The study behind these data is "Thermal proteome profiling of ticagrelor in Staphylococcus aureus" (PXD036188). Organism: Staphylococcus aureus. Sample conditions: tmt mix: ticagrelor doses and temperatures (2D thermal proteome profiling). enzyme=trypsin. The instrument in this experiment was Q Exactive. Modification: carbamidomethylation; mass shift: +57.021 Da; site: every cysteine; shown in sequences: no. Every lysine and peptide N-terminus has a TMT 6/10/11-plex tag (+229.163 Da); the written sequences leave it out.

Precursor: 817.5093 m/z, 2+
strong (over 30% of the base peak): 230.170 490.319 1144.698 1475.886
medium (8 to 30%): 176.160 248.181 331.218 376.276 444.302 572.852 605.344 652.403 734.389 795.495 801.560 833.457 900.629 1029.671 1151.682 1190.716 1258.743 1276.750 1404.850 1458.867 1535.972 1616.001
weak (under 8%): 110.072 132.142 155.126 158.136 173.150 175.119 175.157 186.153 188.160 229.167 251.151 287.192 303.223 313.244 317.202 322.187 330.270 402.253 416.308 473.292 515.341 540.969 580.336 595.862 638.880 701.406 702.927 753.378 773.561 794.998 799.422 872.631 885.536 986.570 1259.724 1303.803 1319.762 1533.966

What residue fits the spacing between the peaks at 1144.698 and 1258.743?
The difference is 114.045, which corresponds to asparagine (N), residue mass 114.043.

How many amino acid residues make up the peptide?
Length: 8 residues.

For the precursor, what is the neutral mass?
1633.004 Da, from (m/z − 1.00728) × 2.

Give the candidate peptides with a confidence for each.
TIKVEDNK, probability 0.99

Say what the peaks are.
m/z 230.170: intact tag
m/z 490.319: y2
m/z 1144.698: b6
m/z 376.276: y1
m/z 801.560: b3
m/z 331.218: b1
m/z 833.457: y5
m/z 734.389: y4
m/z 900.629: b4
m/z 1029.671: b5
m/z 605.344: y3
m/z 1190.716: y6
m/z 572.852: b6++
m/z 444.302: b2
m/z 1258.743: b7
m/z 652.403: y7++
m/z 1303.803: y7
m/z 595.862: y6++
m/z 872.631: a4
m/z 773.561: a3
m/z 473.292: y2-NH3
m/z 303.223: a1
m/z 515.341: b5++
m/z 701.406: internal-KVED
m/z 416.308: a2

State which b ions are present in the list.
b1, b2, b3, b4, b5, b6 and b7.

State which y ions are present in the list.
y1, y2, y3, y4, y5, y6 and y7.